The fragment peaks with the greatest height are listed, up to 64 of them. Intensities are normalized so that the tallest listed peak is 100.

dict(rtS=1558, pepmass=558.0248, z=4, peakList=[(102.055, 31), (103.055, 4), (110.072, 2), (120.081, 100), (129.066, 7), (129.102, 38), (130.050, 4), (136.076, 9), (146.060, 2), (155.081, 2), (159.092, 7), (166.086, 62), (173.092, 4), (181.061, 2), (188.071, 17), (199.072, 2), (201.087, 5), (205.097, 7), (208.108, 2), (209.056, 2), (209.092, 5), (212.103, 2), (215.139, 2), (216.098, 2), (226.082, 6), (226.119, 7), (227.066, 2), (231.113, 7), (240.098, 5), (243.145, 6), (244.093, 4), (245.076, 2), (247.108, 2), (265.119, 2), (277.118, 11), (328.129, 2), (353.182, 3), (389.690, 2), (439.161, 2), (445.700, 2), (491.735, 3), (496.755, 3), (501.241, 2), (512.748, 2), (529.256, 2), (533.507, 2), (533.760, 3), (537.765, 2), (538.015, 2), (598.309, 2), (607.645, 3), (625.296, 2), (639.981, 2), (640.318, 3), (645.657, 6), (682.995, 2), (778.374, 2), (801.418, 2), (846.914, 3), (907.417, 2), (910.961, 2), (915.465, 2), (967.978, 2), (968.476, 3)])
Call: KNKYEDEINKRTTAENEF
Confidence: 90%
Other contenders: n/a
PTMs: none; Molecular formula: C95H149N27O35; Explained intensity: 63%; Backbone bonds with an ion: 6 of 17; Source protein: Keratin, type II cytoskeletal 5 (KRT5, P13647); Residues: 255-272; Organism: Homo sapiens; Neutral mass: 2228.070 Da
Identified fragments:
m/z 102.055: imm(E)
m/z 120.081: imm(F)
m/z 136.076: imm(Y)
m/z 155.081: int. TA-H2O
m/z 166.086: y1
m/z 173.092: int. TA
m/z 201.087: int. AE
m/z 216.098: int. EN-CO
m/z 226.082: int. EN-H2O
m/z 226.119: b2-NH3
m/z 227.066: int. ED-H2O
m/z 243.145: b2
m/z 244.093: int. EN
m/z 245.076: int. ED
m/z 277.118: y2-H2O
m/z 389.690: b6++
m/z 445.700: b7-NH3++
m/z 607.645: b15+++
m/z 645.657: b16+++
m/z 778.374: b6
m/z 907.417: b7
m/z 910.961: b15++
m/z 967.978: b16++
m/z 968.476: b16++ isotope

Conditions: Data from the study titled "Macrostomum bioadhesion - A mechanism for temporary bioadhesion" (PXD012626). In terms of species, the sample is from Macrostomum lignano. Experimental condition: strain: DV1; material: adhesive footprints. Protease: chymotrypsin. Measured on Q Exactive (HCD).